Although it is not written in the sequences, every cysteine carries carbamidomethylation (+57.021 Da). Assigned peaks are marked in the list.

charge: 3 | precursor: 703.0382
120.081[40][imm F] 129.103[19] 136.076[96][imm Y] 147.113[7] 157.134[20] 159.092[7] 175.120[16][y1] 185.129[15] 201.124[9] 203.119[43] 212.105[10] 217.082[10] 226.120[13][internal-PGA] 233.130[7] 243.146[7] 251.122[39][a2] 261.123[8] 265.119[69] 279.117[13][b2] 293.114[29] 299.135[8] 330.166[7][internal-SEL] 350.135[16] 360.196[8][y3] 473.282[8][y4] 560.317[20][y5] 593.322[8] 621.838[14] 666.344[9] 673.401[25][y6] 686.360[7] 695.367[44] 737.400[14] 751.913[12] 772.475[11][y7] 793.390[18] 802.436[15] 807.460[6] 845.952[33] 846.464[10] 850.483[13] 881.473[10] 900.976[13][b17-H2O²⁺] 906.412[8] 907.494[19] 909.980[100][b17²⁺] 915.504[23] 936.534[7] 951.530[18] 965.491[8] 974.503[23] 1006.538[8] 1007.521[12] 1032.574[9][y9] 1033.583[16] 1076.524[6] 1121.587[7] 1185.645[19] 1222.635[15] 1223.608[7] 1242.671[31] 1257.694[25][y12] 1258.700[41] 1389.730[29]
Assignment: FMSELNKPGAPYVLSLANR
Match confidence: high, 98%
Monoisotopic mass: 2106.0932 Da
Precursor error: -0.2 ppm
Matched intensity: 36%
Bonds covered: 10 of 18
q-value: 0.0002
Neutral mass: 2106.093 Da
Order not fixed by the main ion series: F1-M2, S3-K7, P8-A10, P11-Y12

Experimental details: Taxon: Danio rerio. The proteins had been digested by trypsin. Run on Q Exactive HF, fragmented with HCD.